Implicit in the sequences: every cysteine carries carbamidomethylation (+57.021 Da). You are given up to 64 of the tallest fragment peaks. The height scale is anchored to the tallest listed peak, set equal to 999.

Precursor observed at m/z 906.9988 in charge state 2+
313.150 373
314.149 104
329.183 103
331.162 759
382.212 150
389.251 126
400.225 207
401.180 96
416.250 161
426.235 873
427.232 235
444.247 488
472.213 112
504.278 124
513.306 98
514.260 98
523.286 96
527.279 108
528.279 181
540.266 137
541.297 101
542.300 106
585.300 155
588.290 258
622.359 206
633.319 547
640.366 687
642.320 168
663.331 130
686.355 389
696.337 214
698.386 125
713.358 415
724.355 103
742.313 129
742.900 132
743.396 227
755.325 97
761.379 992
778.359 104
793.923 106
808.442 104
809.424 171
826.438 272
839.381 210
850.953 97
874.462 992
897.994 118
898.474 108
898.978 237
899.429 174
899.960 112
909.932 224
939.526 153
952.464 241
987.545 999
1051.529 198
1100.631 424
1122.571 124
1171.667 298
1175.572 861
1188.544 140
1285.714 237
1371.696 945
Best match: LQSAQNALLLQEDTIR - almost certain
PTMs: none
Chemical formula: C77H133N23O27
Precursor mass error: +4.9 ppm
Cleavages seen: 10 of 15
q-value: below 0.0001
Measured neutral mass: 1811.983 Da
What each peak is: [(389.251, "y3"), (504.278, "y4"), (633.319, "y5"), (761.379, "y6"), (874.462, "y7"), (987.545, "y8"), (1100.631, "y9"), (1171.667, "y10"), (1285.714, "y11"), (742.900, "y13(2+)"), (329.183, "b3"), (528.279, "b5"), (642.320, "b6"), (713.358, "b7"), (826.438, "b8"), (939.526, "b9"), (698.386, "y12-H2O(2+)"), (382.212, "b4-H2O"), (696.337, "b7-NH3"), (897.994, "precursor-H2O(2+)"), (898.474, "precursor-NH3(2+)"), (314.149, "internal AQN"), (401.180, "internal SAQN"), (427.232, "internal QNAL"), (743.396, "y13(2+) iso1")]
Apparently also in the isolation window: TQTLPVPAMNVNDSVTK, charge 2, m/z 907.97; its peaks: b3 331.162, b4 444.247, b5 541.297, b6 640.366, y6 663.331, y11 1175.572, y13 1371.696

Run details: Derived from Adineta vaga. Sample conditions: material: whole animal soluble protein extract. Cleaved with trypsin. Which instrument? timsTOF Pro.